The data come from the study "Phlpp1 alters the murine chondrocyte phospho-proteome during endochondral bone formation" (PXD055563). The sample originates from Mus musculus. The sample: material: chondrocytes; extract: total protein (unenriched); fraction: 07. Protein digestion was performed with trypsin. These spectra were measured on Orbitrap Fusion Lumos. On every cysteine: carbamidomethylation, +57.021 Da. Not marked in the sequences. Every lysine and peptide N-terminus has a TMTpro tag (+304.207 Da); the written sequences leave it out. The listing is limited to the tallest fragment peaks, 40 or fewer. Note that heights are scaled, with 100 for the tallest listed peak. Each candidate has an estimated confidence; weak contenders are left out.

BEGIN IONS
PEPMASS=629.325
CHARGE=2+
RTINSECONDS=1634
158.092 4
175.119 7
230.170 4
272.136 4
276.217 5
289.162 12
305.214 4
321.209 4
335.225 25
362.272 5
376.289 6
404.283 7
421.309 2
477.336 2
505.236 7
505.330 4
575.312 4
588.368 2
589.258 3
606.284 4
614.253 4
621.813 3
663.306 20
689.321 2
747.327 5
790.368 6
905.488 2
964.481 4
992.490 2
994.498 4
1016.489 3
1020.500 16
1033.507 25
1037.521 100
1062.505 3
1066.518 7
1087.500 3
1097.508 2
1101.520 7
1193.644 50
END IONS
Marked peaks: {"289.162": "y(3)", "404.283": "b(1)", "505.236": "y(5)", "175.119": "y(1)", "790.368": "y(8)-CH4SO", "376.289": "a(1)", "158.092": "y(1)-NH3", "272.136": "y(3)-NH3", "305.214": "cleaved tag", "505.330": "b(2)", "606.284": "y(6)", "589.258": "y(6)-NH3", "689.321": "y(7)-CH4SO", "905.488": "b(6)-CH4SO", "477.336": "a(2)", "588.368": "b(3)-CH4SO"}
Putative IDs:
  VTM[+15.9949]TSEGGR - almost certain, 99%
Mods: oxidation on M3 | Elemental formula: C44[13C]7H89N13[15N]2O19S | Calculated mass: 1256.6355 Da | Explained intensity: 20% | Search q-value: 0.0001 | Neutral mass: 1256.635 Da | Order taken from the database: S5-E6